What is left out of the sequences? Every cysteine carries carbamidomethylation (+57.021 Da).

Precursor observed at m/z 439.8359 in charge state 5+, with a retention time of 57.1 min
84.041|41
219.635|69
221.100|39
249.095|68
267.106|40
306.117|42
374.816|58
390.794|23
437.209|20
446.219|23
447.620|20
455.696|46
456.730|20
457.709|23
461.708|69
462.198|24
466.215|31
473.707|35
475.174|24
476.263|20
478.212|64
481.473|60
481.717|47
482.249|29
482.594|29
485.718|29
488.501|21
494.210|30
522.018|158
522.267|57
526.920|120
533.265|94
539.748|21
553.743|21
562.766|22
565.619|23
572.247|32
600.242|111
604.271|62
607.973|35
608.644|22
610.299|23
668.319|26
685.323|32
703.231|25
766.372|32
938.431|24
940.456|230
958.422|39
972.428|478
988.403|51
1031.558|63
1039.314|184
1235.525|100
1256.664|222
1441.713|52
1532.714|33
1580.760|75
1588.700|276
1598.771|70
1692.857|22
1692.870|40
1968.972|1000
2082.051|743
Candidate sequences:
1) LLFEHGEIPQHIIDDYKK [0.90]
Modified residues: none; Formula: C102H155N25O29; Calculated mass: 2194.1423 Da; Precursor error: +0.4 ppm; Bond coverage: 8 of 17; Observed mass: 2194.143 Da; Order not shown by the fragments: H5-I8, P9-Q10, H11-I13, Y16-K18
Marked peaks: 219.64 is y3^2+ | 437.21 is int(HGEI) | 476.26 is int(IPQH) | 607.97 is y15^3+ | 668.32 is y5 | 1031.56 is y8 | 1256.66 is y10 | 1692.87 is y14 | 1968.97 is y16 | 2082.05 is y17

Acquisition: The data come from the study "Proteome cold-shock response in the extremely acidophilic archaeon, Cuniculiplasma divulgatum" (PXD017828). The sample analysed here came from Cuniculiplasma divulgatum. The study asks how the acidophilic archaeon Cuniculiplasma divulgatum responds to a short cold shock. Triplicate exponential cultures grown at 37 °C were split; one half was placed at 0 °C for 3 h while the other half stayed at 37 °C, and intracellular proteomes were compared by label-free quantification. Sample conditions: strain: S5 (JCM 30642T); material: cells; medium: modified DSMZ medium 88. Digestion protease: trypsin.